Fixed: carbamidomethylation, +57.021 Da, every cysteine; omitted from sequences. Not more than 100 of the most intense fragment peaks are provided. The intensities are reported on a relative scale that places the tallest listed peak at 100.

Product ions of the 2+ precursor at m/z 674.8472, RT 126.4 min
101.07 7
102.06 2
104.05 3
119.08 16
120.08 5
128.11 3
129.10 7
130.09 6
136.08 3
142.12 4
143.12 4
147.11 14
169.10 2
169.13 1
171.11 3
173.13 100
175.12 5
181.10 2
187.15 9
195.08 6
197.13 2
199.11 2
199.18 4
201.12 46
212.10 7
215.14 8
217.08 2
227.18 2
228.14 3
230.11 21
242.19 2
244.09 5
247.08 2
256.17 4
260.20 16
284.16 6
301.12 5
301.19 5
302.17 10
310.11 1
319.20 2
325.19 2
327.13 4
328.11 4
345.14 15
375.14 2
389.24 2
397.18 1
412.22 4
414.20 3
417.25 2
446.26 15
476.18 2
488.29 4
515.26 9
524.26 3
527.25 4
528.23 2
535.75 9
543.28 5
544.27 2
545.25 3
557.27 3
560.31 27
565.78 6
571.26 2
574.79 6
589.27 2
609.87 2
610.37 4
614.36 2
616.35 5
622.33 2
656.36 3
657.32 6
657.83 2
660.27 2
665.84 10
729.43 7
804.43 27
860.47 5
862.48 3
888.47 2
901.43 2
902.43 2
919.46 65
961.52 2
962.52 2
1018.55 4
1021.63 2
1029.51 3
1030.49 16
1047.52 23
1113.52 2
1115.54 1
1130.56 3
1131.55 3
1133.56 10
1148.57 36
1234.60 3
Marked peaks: y1 +K (147.11); y2 +L (260.20); y3 +E (389.24); y4 +G (446.26); y5 +N (560.31); y7 +ML (804.43); y8 +D (919.46); y9 +Q (1047.52); y9(2+) (524.26); y10 +T (1148.57); y10(2+) (574.79); b2 +SL (201.12); b3 +T (302.17); y1-H2O (129.10); y1-NH3 (130.09); y2-H2O (242.19); y5-NH3 (543.28); y6-NH3 (656.36); y8-NH3 (902.43); y9-H2O (1029.51); y9-NH3 (1030.49); y9-H2O(2+) (515.26); y10-H2O (1130.56); y10-NH3 (1131.55); y10-H2O(2+) (565.78); y11-H2O(2+) (622.33); b3-H2O (284.16); b4-H2O (412.22); b5-H2O (527.25); b5-NH3 (528.23); a2 (173.13); precursor-H2O(2+) (665.84); int LT-CO (187.15); int LT-H2O (197.13); int TQ-H2O (212.10); int LT (215.14); int LN (228.14); int TQ (230.11); int QD (244.09); int DM (247.08); int NGE (301.12); int TQD-H2O (327.13); int TQD (345.14); int QDM (375.14); int LNGE (414.20); int TQDM (476.18); Imm-Q (101.07); Imm-E (102.06); Imm-M (104.05)
Proposed peptides:
* SLTQDMLNGELK: very strong, 99%
Chemical formula: C56H97N15O21S
Calculated mass: 1347.6704 Da
Error: +7.0 ppm
Explained intensity: 77%
Backbone bonds with an ion: 9 of 11
Observed mass: 1347.680 Da
Residues the ladder does not order: S1-L2, M6-L7

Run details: The sample was obtained from Homo sapiens. Recorded for this sample: method: Q Exactive, LC-MS/MS. Fragmentation method: HCD.